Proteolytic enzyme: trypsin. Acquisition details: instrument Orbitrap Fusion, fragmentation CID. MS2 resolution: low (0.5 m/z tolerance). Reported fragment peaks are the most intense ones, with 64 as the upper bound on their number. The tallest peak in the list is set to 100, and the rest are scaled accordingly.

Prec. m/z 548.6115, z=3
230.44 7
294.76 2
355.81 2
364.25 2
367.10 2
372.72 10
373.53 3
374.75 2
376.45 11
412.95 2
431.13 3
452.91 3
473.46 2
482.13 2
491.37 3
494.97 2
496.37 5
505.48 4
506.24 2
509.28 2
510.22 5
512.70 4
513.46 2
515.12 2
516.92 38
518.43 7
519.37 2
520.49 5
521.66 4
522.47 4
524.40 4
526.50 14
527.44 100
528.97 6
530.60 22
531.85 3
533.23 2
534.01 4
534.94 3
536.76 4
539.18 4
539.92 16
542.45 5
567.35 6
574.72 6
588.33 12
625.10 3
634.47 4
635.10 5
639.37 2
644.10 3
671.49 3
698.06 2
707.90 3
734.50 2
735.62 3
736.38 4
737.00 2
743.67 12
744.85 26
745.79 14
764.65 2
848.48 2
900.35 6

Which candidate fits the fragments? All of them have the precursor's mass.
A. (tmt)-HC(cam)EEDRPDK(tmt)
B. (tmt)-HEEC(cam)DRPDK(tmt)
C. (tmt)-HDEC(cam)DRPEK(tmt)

B fits best.

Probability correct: 99%
Fragment annotation: 376.45 [y1], 491.37 [y2], 588.33 [y3], 372.72 [y4^2], 639.37 [y8^2], 496.37 [b2], 900.35 [b5], 528.97 [b6^2]